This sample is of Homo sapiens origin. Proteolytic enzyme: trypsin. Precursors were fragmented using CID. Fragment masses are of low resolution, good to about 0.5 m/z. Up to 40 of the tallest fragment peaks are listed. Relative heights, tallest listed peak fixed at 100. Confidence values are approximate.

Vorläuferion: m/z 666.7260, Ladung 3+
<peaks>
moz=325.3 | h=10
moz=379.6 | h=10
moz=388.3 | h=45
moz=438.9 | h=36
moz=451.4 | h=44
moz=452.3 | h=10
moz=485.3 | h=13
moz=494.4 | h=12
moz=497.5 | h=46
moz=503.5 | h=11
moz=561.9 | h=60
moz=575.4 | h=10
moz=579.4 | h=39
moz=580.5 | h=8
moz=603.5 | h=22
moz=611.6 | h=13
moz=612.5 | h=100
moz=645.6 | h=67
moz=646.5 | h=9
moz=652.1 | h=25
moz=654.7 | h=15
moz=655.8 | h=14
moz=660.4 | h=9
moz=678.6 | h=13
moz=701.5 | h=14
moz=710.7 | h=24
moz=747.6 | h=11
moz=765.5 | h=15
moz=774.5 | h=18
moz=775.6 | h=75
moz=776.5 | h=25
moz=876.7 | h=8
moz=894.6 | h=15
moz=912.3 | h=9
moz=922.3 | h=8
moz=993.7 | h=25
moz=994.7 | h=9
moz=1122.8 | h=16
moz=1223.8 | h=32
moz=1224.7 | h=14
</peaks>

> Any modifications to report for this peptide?
Yes, list a TMTpro tag on the N-terminus and a TMTpro tag on K12.

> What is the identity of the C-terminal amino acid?
Lysine [K].

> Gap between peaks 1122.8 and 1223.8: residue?
For a gap of 101.0, the match is threonine (T), with residue mass 101.0.

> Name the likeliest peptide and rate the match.
[+304.2071]-NINTFVETPVQK[+304.2071], probability 99%

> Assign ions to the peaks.
612.5 b8++; 775.6 y4; 561.9 b7++; 497.5 b6++; 388.3 y4++; 451.4 y1; 579.4 y2; 438.9 y5++; 1223.8 b8; 652.1 b9-H2O++; 993.7 b6; 776.5 y4 iso1; 710.7 b10++; 603.5 b8-H2O++; 774.5 b11++; 1122.8 b7; 894.6 b5; 765.5 b11-H2O++; 1224.7 b8 iso1; 701.5 b10-H2O++; 678.6 y3; 494.4 y6-H2O++; 747.6 b4; 503.5 y6++; 452.3 y1 iso1; 994.7 b6 iso1; 580.5 y2 iso1; 876.7 y5